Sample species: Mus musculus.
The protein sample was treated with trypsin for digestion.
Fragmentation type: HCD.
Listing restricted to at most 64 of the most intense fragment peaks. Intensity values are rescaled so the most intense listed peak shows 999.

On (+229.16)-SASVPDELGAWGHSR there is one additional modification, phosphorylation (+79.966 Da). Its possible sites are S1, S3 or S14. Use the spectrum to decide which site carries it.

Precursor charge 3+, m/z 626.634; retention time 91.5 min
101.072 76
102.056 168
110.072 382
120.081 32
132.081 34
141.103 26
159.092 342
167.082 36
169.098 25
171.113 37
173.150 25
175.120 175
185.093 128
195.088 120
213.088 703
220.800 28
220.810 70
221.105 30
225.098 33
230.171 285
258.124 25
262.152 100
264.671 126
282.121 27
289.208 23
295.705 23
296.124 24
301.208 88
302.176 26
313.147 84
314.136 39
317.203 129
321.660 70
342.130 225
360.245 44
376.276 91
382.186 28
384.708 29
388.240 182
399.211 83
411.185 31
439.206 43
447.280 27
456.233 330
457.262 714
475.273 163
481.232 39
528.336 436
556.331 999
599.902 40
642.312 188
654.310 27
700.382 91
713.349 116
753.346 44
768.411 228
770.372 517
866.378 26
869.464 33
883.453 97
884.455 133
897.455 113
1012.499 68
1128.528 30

What is seen for b1+ at 317.203 and b2+ at 388.240 fits S3 and does not fit S1. S3 fits y4+ at 456.233, y5+ at 642.312 and y7+ at 770.372; the alternative, S14, fails to. Modified at S3: (+229.16)-SAS(+79.97)VPDELGAWGHSR.

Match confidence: very high, 99%
Peak labels: 102.056 = imm. E, 110.072 = imm. H, 159.092 = imm. W, 171.113 = internal-LG, 175.120 = y1+, 185.093 = internal-PD-CO, 195.088 = internal-GH, 213.088 = internal-PD, 225.098 = internal-HS, 230.171 = intact tag, 258.124 = internal-AW, 262.152 = y2+, 282.121 = internal-GHS, 289.208 = a1+, 313.147 = y5-NH3++, 317.203 = b1+, 321.660 = y5++, 342.130 = internal-PDE, 360.245 = a2+, 382.186 = y3-NH3+, 388.240 = b2+, 399.211 = y3+, 439.206 = y4-NH3+, 456.233 = y4+, 457.262 = b3-H3PO4+, 556.331 = b4-H3PO4+, 642.312 = y5+, 654.310 = b4+, 713.349 = y6+, 753.346 = y7-NH3+, 768.411 = b6-H3PO4+, 770.372 = y7+, 883.453 = y8+, 897.455 = b7-H3PO4+, 1012.499 = y9+